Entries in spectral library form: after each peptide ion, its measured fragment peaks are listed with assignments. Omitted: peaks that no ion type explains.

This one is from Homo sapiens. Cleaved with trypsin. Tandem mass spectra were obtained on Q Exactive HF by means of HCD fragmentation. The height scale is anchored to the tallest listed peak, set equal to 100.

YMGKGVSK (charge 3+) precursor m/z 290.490
72.082 12 V immonium
74.061 3 y_1^2+
84.082 28 K-NH3 immonium
101.108 1 K immonium
104.054 21 M immonium
129.103 42 y_1-H2O
130.087 5 y_1-NH3
136.076 100 Y immonium
147.114 7 y_1
216.136 2 y_2-H2O
234.145 8 y_2
251.158 1 y_5-NH3^2+
267.117 4 a_2
288.179 5 y_6^2+
333.213 1 y_3
342.216 1 GKGV internal
353.700 8 y_7^2+
390.236 10 y_4
518.329 1 y_5
557.345 2 y_6-H2O
575.352 12 y_6
Chance of being right: 99%

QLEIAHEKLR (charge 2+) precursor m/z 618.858
86.097 18 L/I immonium
101.072 4 a_1
102.056 5 E immonium
110.072 9 H immonium
175.120 16 y_1
209.104 3 AH internal
214.156 18 a_2
215.139 2 LE-CO internal
224.140 7 b_2-H2O
225.123 5 b_2-NH3
242.151 9 b_2
243.135 3 LE internal
288.204 3 y_2
341.704 7 y_5^2+
353.183 7 b_3-H2O
354.167 7 b_3-NH3
371.193 11 b_3
377.224 6 y_6^2+
416.299 8 y_3
433.768 6 y_7^2+
466.268 3 b_4-H2O
467.252 3 b_4-NH3
489.284 5 y_8-H2O^2+
498.287 6 y_8^2+
537.304 2 b_5-H2O
545.343 12 y_4
554.829 7 y_9^2+
609.854 57 precursor-H2O^2+
610.349 100 precursor-NH3^2+
675.353 2 b_6-NH3
682.403 24 y_5
753.440 35 y_6
866.526 18 y_7
977.562 2 y_8-H2O
995.566 28 y_8
Chance of being right: 99%